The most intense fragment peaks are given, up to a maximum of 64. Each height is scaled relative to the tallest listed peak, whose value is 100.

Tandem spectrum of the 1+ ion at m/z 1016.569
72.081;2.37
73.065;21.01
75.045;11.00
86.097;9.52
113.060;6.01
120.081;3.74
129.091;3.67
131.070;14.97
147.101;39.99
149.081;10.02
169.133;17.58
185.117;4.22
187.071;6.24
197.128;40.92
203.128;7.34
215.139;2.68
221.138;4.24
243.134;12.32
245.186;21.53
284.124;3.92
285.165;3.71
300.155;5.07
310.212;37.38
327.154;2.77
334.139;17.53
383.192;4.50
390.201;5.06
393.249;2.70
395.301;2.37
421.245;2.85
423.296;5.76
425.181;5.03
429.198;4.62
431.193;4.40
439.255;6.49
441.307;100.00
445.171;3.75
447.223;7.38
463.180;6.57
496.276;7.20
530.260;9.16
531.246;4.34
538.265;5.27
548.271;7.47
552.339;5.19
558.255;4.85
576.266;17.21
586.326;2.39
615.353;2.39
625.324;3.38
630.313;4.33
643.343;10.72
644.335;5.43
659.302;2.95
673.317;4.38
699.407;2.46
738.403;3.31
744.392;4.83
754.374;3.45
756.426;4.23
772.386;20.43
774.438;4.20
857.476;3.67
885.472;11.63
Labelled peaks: {"245.186": "y(2) +LL", "441.307": "y(4) +PV", "774.438": "y(7) +FGE", "243.134": "b(2) +LE", "390.201": "b(3) +F", "447.223": "b(4) +G", "576.266": "b(5) +E", "673.317": "b(6) +P", "772.386": "b(7) +V", "885.472": "b(8) +L", "423.296": "y(4)-H2O", "552.339": "y(5)-H2O", "756.426": "y(7)-H2O", "558.255": "b(5)-H2O", "754.374": "b(7)-H2O", "215.139": "a(2)", "548.271": "a(5)", "744.392": "a(7)", "857.476": "a(8)", "284.124": "internal GEP", "310.212": "internal PVL", "334.139": "internal EFG", "383.192": "internal GEPV", "431.193": "internal FGEP", "439.255": "internal EPVL", "463.180": "internal EFGE", "72.081": "V immonium", "86.097": "L/I immonium", "120.081": "F immonium"}
Proposed sequence: LEFGEPVLL
Chance of being right: 0.99
Modifications: none | Intensity explained: 55% | Bonds covered: 7 of 8 | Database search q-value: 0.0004 | Source protein: Midasin (MDN1, Q9NU22) | Residues: 1380-1388 | Species: Homo sapiens | Stretches of unproven order: L1-E2

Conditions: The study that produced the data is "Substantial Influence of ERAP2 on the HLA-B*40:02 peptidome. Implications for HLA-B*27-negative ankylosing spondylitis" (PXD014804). Taxon: Homo sapiens. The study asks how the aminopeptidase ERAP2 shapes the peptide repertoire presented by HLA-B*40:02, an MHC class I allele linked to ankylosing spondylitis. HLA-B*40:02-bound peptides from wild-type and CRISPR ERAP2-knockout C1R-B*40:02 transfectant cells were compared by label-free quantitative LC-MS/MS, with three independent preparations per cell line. Recorded for this sample: strain: HMy2.C1R transfected with HLA-B*40:02; material: B lymphoblastoid cells; extract: HLA class I-bound peptides (W6/32 immunoaffinity, acid elution). Digestion: none; peptides measured without protease treatment. For these measurements the instrument was Q Exactive and fragmentation was done by HCD.